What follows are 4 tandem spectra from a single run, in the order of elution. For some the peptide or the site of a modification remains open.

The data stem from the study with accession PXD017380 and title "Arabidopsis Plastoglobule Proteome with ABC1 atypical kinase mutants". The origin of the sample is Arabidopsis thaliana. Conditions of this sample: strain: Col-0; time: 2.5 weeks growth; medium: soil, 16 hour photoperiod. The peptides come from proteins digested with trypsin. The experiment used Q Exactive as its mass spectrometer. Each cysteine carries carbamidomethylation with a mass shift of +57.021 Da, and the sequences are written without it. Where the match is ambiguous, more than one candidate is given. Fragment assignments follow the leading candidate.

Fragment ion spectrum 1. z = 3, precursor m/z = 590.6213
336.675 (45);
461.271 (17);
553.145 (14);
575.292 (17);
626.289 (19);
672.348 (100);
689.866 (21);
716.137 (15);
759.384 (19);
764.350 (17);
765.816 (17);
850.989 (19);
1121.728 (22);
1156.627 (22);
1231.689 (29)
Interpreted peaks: 336.68 (y(6)(2+)); 575.29 (y(5)); 672.35 (y(6)); 759.38 (y(7))
ID: FYKINTDESPNTANR
Conf.: 60%
Other possibilities: n/a

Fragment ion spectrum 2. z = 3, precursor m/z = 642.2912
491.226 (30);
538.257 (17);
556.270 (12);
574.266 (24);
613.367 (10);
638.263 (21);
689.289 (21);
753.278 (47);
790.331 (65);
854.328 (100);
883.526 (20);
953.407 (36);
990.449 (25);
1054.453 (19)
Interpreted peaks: 491.23 (y(5)); 538.26 (b(5)-H2O); 556.27 (b(5)); 638.26 (y(6)); 689.29 (y(7)-CH4SO); 753.28 (y(7)); 854.33 (y(8)); 953.41 (y(9)); 990.45 (y(10)-CH4SO); 1054.45 (y(10))
ID: EQLNAESVTVTDM(+15.99)SGDGR
Conf.: 90%
Other possibilities: n/a
Mods: oxidation on M13; Monoisotopic mass: 1923.8480 Da; Mass error: +2.0 ppm

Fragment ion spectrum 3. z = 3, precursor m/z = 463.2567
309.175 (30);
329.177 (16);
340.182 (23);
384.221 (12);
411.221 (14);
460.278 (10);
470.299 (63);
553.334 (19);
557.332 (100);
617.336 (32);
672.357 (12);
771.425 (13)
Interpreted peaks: 309.18 (b(5)(2+)); 460.28 (y(4)); 470.30 (b(4)); 553.33 (b(5)-CH4SO); 557.33 (y(5)); 617.34 (b(5)); 672.36 (y(6)); 771.43 (y(7))
ID: KEVIM(+15.99)VDPLEAK
Conf.: 90%
Other possibilities: n/a
Mods: oxidation on M5; Monoisotopic mass: 1386.7429 Da; Mass error: +3.9 ppm

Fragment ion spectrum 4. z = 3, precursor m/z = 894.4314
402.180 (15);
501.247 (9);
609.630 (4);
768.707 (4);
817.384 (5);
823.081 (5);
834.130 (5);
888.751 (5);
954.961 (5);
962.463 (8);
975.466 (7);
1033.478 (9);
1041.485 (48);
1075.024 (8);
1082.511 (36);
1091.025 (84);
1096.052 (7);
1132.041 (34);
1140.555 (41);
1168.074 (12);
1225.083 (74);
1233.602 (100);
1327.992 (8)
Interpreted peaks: no assignments
ID: not identified